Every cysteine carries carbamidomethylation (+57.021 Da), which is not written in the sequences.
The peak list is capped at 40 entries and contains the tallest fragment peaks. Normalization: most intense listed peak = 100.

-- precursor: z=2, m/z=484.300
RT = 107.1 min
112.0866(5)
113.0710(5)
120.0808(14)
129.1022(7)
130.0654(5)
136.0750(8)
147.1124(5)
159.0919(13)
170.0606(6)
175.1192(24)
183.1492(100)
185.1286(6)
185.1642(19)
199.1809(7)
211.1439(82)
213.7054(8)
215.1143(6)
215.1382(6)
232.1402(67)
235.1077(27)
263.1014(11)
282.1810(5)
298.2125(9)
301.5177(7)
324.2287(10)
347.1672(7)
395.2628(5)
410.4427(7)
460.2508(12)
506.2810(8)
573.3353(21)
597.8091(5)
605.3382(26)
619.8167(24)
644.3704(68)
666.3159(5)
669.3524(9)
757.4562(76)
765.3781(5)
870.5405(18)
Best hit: PLIALLDGR, 0.99
Molecular formula: C44H78N12O12
Explained intensity: 68%
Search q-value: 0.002
Neutral mass: 966.585 Da
Order not fixed by the main ion series: none
What each peak is: 112.0866 [immonium R-NH3] | 175.1192 [y1] | 183.1492 [a2] | 185.1286 [int(IA)] | 211.1439 [b2] | 215.1143 [y2-NH3] | 232.1402 [y2] | 298.2125 [int(LIA)] | 324.2287 [b3] | 347.1672 [y3] | 395.2628 [b4] | 460.2508 [y4] | 573.3353 [y5] | 644.3704 [y6] | 757.4562 [y7] | 870.5405 [y8]

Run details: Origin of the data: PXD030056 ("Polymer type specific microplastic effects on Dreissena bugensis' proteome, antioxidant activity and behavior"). Sample from Dreissena rostriformis bugensis. The sample: material: digestive gland. Proteins were proteolysed with trypsin. Measurements were performed with Q Exactive HF-X as the instrument.